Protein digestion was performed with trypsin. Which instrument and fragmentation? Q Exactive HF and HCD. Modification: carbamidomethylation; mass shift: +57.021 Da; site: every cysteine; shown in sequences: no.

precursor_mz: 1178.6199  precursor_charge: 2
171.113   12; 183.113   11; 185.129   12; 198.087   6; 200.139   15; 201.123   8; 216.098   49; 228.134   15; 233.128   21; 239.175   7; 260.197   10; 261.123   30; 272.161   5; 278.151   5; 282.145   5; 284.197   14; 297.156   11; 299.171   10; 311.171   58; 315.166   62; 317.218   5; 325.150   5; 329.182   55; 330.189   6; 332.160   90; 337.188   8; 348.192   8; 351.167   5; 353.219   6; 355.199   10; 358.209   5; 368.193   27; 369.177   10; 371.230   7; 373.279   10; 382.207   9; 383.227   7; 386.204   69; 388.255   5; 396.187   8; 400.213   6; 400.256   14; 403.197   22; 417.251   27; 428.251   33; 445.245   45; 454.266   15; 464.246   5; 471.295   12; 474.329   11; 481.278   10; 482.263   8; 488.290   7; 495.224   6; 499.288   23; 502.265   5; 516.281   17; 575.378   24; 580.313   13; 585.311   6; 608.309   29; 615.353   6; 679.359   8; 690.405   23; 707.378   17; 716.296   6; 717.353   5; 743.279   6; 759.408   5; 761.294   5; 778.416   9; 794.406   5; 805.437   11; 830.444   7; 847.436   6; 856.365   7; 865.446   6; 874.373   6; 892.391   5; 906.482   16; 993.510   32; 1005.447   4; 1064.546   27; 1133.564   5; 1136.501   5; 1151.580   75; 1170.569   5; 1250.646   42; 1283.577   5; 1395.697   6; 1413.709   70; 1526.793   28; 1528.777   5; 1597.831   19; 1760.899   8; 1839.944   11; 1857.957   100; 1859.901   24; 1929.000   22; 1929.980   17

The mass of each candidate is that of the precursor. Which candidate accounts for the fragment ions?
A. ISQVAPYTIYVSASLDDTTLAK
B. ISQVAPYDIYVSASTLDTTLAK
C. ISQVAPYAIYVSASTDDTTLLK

(C)
Ion matches (b and y): 9 for A, 9 for B and 23 for C.

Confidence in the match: confident, 99%
Fragment matches:
260.197	y2
373.279	y3
474.329	y4
575.378	y5
690.405	y6
805.437	y7
906.482	y8
993.510	y9
1064.546	y10
1151.580	y11
1250.646	y12
1413.709	y13
1526.793	y14
1597.831	y15
1760.899	y16
1857.957	y17
1929.000	y18
201.123	b2
329.182	b3
428.251	b4
499.288	b5
759.408	b7
830.444	b8
1133.564	y11-H2O
1395.697	y13-H2O
1839.944	y17-H2O
183.113	b2-H2O
311.171	b3-H2O
481.278	b5-H2O
482.263	b5-NH3
400.256	a4
471.295	a5
171.113	internal VA
185.129	internal AI
198.087	internal SQ-H2O
200.139	internal QV-CO
216.098	internal SQ
228.134	internal QV
233.128	internal PY-CO
261.123	internal PY
297.156	internal SQV-H2O
299.171	internal QVA
315.166	internal SQV
332.160	internal APY
348.192	internal YAI
386.204	internal SQVA
403.197	internal APYA
445.245	internal PYAI
608.309	internal PYAIY
707.378	internal PYAIYV